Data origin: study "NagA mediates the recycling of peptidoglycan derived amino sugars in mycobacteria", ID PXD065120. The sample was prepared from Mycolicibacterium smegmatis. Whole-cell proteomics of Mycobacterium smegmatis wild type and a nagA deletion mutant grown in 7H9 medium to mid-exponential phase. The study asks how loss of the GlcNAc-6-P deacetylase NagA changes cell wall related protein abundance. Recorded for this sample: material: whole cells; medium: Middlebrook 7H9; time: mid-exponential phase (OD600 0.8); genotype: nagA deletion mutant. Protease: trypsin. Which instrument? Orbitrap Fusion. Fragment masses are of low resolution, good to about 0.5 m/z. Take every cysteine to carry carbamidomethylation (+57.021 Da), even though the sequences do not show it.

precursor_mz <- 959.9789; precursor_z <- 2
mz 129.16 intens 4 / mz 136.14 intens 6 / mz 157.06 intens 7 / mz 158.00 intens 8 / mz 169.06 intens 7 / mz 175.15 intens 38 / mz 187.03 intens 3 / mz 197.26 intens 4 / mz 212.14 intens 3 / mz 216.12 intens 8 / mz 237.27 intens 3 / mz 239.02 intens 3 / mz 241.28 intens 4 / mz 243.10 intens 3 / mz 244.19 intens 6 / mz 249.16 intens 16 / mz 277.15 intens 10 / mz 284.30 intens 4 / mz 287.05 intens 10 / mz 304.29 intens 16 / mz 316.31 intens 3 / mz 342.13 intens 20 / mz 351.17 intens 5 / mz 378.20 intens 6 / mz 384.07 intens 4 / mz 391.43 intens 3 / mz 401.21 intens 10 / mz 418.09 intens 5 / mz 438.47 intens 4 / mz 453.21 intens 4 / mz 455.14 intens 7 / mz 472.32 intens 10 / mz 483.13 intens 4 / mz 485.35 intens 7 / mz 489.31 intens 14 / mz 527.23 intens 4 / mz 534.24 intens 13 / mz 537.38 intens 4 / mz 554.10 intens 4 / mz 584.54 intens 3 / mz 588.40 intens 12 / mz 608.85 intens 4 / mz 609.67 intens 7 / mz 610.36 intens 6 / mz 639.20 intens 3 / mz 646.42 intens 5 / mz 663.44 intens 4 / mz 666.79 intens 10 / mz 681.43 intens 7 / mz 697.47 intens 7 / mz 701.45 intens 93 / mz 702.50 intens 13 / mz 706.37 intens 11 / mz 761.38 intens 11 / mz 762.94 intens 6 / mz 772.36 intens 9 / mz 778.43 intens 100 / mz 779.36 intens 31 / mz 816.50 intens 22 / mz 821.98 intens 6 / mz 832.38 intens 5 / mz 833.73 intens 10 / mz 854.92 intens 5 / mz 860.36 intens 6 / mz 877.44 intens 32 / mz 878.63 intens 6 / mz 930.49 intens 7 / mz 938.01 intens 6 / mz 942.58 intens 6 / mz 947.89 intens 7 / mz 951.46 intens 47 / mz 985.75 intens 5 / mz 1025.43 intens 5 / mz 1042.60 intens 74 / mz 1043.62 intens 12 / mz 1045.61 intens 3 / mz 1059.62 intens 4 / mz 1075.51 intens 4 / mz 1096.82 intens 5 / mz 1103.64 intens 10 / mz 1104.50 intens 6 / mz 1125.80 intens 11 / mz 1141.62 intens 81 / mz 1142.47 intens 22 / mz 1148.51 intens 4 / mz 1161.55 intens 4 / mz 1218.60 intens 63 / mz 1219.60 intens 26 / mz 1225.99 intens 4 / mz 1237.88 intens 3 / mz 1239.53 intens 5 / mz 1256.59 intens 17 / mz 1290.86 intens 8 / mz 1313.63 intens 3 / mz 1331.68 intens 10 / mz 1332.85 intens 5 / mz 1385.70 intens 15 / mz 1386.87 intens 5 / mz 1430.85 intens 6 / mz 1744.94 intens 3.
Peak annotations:
175.15	y1
304.29	y2
489.31	y4
588.40	y5
701.45	y6
816.50	y7
1042.60	y9
1141.62	y10
1256.59	y11
1385.70	y12
821.98	y14++
277.15	b2
378.20	b3
534.24	b4
663.44	b5
778.43	b6
877.44	b7
1103.64	b9
1218.60	b10
1331.68	b11
1430.85	b12
1744.94	b15
157.06	y1-H2O
401.21	y3-NH3
472.32	y4-NH3
1239.53	y11-NH3
646.42	b5-NH3
761.38	b6-NH3
1313.63	b11-H2O
249.16	a2
951.46	precursor-H2O++
702.50	y6 iso1
779.36	b6 iso1
1043.62	y9 iso1
1104.50	b9 iso1
1142.47	y10 iso1
1219.60	b10 iso1
1332.85	b11 iso1
1386.87	y12 iso1
Rank 1: YLTREDVPEDIVANER
Match probability: 99%
Mods: none
Elemental formula: C82H131N23O30
Intensity explained: 72%
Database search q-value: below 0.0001
From protein: Elongation factor Ts (tsf, A0QVB9)
Observed mass: 1917.943 Da
Residues whose order the peaks leave open: Y1-L2, P8-E9, A13-N14